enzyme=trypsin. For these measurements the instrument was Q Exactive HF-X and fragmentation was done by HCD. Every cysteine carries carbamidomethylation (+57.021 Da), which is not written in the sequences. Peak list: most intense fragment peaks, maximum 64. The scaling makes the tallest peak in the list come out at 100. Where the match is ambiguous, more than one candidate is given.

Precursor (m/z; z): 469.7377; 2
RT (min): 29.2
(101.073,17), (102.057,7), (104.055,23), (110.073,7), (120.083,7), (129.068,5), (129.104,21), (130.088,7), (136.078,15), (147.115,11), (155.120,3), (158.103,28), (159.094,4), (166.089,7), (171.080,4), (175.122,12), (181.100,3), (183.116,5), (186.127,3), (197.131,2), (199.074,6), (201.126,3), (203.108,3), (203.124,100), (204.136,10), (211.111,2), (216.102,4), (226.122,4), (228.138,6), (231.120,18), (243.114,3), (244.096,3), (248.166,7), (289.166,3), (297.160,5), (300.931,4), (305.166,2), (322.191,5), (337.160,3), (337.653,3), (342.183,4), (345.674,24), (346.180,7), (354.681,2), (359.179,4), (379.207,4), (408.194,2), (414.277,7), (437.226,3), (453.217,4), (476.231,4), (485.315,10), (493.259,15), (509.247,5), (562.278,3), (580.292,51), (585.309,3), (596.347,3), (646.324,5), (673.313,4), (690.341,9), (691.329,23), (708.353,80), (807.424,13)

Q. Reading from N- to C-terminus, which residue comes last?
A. It is arginine (R).

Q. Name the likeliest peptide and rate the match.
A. MVQSGNFR
Certainty: 99%

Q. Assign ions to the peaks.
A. 101.073 Imm-Q; 104.055 Imm-M; 120.083 Imm-F; 175.122 y1+; 203.124 a2+; 216.102 int(QS); 228.138 int(VQ); 231.120 b2+; 305.166 y2-NH3+; 322.191 y2+; 345.674 y6-H2O++; 354.681 y6++; 359.179 b3+; 476.231 y4-NH3+; 493.259 y4+; 562.278 y5-H2O+; 580.292 y5+; 690.341 y6-H2O+; 691.329 y6-NH3+; 708.353 y6+; 807.424 y7+

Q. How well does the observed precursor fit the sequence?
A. That is an error of +17.9 ppm, since the calculated m/z is 469.7293.